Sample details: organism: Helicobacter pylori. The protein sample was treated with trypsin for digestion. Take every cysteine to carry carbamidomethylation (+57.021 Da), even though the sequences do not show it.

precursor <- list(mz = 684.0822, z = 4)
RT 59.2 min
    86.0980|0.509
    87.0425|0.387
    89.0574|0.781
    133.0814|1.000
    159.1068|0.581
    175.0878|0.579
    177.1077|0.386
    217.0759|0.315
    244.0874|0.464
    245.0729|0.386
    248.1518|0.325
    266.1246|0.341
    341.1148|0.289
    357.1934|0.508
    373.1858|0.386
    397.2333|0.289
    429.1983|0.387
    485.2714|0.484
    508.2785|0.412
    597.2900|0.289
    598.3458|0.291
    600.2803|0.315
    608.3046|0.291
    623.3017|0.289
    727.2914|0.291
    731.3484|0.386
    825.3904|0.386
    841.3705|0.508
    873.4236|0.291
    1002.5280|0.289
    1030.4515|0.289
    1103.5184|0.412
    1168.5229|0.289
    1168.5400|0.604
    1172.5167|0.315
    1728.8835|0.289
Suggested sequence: SVLNAIDEVINDGIIHDEYDIM[Oxidation]TK
Match confidence: tentative, 60%
Other candidates: none found
Observed mass: 2732.300 Da
Peak assignments: y4 at 508.2785, y5 at 623.3017, y8 at 1030.4515, b5 at 485.2714, b6 at 598.3458, b8-17 at 825.3904, Imm-L/I at 86.0980